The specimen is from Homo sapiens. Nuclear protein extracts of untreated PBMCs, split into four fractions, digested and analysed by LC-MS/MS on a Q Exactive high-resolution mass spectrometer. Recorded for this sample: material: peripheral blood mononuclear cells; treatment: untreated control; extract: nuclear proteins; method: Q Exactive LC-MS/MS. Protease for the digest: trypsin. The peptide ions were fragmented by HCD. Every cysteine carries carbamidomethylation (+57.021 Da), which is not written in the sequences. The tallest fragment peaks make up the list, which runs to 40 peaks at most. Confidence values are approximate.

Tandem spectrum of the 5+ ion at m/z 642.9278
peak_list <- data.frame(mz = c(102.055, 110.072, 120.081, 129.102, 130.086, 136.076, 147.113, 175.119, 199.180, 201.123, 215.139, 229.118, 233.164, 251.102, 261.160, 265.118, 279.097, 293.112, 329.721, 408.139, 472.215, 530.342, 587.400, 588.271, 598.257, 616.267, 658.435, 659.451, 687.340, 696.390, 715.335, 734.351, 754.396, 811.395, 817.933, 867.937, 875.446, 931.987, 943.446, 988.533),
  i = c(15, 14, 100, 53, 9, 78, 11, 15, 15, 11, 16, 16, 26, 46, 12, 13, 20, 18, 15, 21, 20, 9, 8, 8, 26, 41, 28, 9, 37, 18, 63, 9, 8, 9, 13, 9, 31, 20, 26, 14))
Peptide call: RAEDGSVIDYELIDQDARDLYDAGVKRK [fairly high, 90%]
Mods: none
Error: +2.3 ppm
Intensity explained: 74%
Protein's organism: Homo sapiens
Observed mass: 3209.603 Da
Order taken from the database: R1-D4, I8-D9, Y10-E11, Q15-D16, A17-D22, G24-R27
Annotated peaks: 136.076 (immonium Y); 715.335 (b7); 129.102 (y1-H2O); 251.102 (internal DY-CO); 616.267 (b6); 687.340 (a7); 875.446 (y15 2+); 658.435 (y6); 943.446 (b9); 598.257 (b6-H2O); 408.139 (internal DYE); 931.987 (y16 2+); 279.097 (internal DY); 472.215 (b4); 696.390 (y12 2+); 293.112 (internal YE); 229.118 (internal ID); 102.055 (immonium E); 329.721 (y6 2+); 988.533 (y17 2+); 265.118 (b5 2+); 817.933 (y14 2+); 201.123 (internal ID-CO); 147.113 (y1); 811.395 (b8-NH3); 130.086 (y1-NH3); 587.400 (y5); 588.271 (a6)